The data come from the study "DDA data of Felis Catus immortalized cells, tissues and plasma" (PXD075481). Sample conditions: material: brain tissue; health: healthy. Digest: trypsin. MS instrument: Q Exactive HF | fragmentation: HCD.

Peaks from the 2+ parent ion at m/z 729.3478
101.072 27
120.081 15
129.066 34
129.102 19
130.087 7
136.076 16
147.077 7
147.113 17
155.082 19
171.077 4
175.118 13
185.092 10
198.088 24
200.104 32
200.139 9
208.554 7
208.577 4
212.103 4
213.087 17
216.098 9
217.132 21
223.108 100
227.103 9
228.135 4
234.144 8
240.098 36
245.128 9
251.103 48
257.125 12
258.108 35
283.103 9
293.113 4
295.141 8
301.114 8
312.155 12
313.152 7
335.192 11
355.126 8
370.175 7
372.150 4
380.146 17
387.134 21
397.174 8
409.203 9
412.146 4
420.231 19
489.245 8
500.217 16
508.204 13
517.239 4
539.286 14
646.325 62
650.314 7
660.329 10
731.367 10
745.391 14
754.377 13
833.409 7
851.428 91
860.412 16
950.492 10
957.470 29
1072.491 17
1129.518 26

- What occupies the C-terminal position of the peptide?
  Lysine (K).

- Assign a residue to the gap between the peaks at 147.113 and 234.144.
  The gap is 87.031, which matches serine (S), residue mass 87.032.

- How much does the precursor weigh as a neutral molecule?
  1456.681 Da, obtained as 2 × (m/z − 1.00728).

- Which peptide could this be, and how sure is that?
  SYEQVPSQGFTSK
Assignment confidence: secure

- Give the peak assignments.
  - 147.113: y1 +K
- 234.144: y2 +S
- 335.192: y3 +T
- 539.286: y5 +GF
- 754.377: y7 +SQ
- 851.428: y8 +P
- 950.492: y9 +V
- 251.103: b2 +SY
- 380.146: b3 +E
- 508.204: b4 +Q
- 129.102: y1-H2O
- 130.087: y1-NH3
- 650.314: y6-NH3
- 833.409: y8-H2O
- 223.108: a2
- 295.141: int PSQ-H2O
- 313.152: int PSQ
- 370.175: int PSQG
- 517.239: int PSQGF
- 101.072: Imm-Q
- 120.081: Imm-F
- 136.076: Imm-Y

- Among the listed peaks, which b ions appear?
  b2, b3 and b4.

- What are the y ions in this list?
  y1, y2, y3, y5, y7, y8 and y9.

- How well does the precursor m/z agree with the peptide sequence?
  Referenced to the computed m/z of 729.3490, the error is -1.6 ppm.

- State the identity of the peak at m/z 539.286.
  m/z 539.286 is labelled y5, which refers to the last 5 residues (GFTSK), charge 1+.